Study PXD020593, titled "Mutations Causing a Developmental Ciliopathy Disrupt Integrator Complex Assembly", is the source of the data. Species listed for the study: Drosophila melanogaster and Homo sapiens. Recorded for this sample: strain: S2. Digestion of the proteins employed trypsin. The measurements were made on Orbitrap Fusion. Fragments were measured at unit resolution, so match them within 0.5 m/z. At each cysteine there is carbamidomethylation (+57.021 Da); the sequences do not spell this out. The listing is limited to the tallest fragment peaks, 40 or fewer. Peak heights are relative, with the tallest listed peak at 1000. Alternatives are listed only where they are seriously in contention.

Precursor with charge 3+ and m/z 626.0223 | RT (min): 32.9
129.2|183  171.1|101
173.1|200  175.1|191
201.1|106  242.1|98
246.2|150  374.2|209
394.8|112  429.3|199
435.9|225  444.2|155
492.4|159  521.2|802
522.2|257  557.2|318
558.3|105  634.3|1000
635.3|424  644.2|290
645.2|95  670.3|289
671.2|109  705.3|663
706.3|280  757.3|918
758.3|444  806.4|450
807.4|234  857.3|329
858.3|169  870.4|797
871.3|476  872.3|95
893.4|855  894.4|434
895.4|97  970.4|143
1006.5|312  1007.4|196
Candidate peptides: {"SLKDAELILSTAIFQAR": "confident"}
PTMs: none; Formula: C84H142N22O26; Share of listed intensity explained: 81%; Cleavages seen: 13 of 16; Neutral mass: 1875.045 Da; Stretches of unproven order: S1-L2, K3-D4, A5-E6
What each peak is: y5 (634.3); b7 (757.3); y8 (893.4); y4 (521.2); b8 (870.4); y6 (705.3); b8 13C (871.3); y7 (806.4); b7 13C (758.3); y8 13C (894.4); y5 13C (635.3); y9 (1006.5); b6 (644.2); y6 13C (706.3); y4 13C (522.2); y7 13C (807.4); b8 2+ (435.9); y3 (374.2); a2 (173.1); y9 13C (1007.4); y1 (175.1); b9 2+ (492.4); b4 (444.2); y2 (246.2); b2 (201.1); b6 13C (645.2)